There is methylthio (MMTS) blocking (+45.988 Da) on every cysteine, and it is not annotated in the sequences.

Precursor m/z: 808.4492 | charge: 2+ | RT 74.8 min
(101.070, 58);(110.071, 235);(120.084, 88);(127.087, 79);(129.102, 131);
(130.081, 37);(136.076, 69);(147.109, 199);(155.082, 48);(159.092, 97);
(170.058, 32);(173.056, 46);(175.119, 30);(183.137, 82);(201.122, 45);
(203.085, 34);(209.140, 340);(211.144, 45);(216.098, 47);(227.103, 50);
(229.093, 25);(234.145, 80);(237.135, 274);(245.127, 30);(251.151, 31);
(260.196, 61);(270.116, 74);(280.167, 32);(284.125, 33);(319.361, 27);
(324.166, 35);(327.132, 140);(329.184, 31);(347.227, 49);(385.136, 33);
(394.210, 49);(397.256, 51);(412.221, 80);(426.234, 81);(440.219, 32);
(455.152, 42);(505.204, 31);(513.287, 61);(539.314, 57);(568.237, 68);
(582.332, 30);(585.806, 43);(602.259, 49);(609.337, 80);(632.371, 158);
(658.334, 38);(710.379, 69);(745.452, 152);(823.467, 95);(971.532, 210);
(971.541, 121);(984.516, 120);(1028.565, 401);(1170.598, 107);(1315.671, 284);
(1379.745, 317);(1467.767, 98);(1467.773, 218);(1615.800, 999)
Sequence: HVSYDLGVLWVISK
Assignment confidence: 99%
PTMs: none | Elemental formula: C77H118N18O20 | Measured neutral mass: 1614.884 Da
Marked peaks: {"234.145": "y2 +SK", "347.227": "y3 +I", "632.371": "y5 +WV", "745.452": "y6 +L", "1379.745": "y12", "237.135": "b2 +HV", "324.166": "b3 +S", "602.259": "b5 +YD", "984.516": "b9", "1170.598": "b10 +W", "585.806": "b10++", "129.102": "y1-H2O", "209.140": "a2", "110.071": "immonium H", "136.076": "immonium Y", "159.092": "immonium W"}

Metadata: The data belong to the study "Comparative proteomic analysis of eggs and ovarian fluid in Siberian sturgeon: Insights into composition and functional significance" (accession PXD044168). Species: Acipenser baerii. The proteins were cleaved with trypsin. Measured on Orbitrap Exploris 480.